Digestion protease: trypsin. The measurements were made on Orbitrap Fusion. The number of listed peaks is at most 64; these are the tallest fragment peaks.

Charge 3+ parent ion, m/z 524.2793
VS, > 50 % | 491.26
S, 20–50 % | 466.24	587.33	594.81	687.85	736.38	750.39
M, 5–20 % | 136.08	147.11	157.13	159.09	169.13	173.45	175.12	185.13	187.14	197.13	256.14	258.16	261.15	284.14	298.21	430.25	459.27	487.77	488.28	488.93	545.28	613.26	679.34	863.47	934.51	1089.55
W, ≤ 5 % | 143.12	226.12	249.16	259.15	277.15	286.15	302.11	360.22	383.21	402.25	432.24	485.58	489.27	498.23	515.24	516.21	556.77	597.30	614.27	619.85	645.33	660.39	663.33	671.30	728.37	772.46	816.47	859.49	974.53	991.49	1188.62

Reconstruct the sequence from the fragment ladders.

Precursor (3+) at m/z 524.2793: neutral mass 1569.816 Da.

The y series is read from the C-terminus and starts from water plus a proton (19.018):
y1 147.11: +128.09 = K
y2 261.15: +114.04 = N
y3 360.22: +99.07 = V
y4 488.28: +128.06 = Q
y? 772.46: +284.18 = possibly K + R (order not shown)
y? 859.49: +87.03 = S
y? 974.53: +115.04 = D
y? 1089.55: +115.02 = D
y? 1188.62: +99.07 = V
From the final y ion to the whole peptide (MH+): 382.20 = an unresolved gap

b fragments, read from the N-terminus, starting with one proton (1.007):
b2 197.13: +196.12 = possibly P + V (order not shown)
b3 383.21: +186.08 = W
b5 597.30: +214.09 = possibly D + V (order not shown)

What the steps support is [196.12 Da]WVDDS[284.18 Da]QVNK; they leave the rest open.

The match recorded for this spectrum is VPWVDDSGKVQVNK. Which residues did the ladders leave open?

Gap 196.12 -> VP (196.121)
Gap 284.18 -> GKV (284.185)
Whole peptide: calculated 1569.815 Da, measured 1569.816.

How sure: 99%
Peak identities: y(1) at 147.11, y(2) at 261.15, y(3) at 360.22, y(4) at 488.28, y(7) at 772.46, y(8) at 859.49, y(8) 2+ at 430.25, y(9) at 974.53, y(9) 2+ at 487.77, y(10) at 1089.55, y(10) 2+ at 545.28, y(11) at 1188.62, y(11) 2+ at 594.81, y(12) 2+ at 687.85, y(13) 2+ at 736.38, y(13) 3+ at 491.26, b(2) at 197.13, b(3) at 383.21, b(5) at 597.30, y(12)-NH3 2+ at 679.34, a(2) at 169.13, internal PWVD at 498.23, internal WVDD at 516.21, internal PWVDD at 613.26, immonium W at 159.09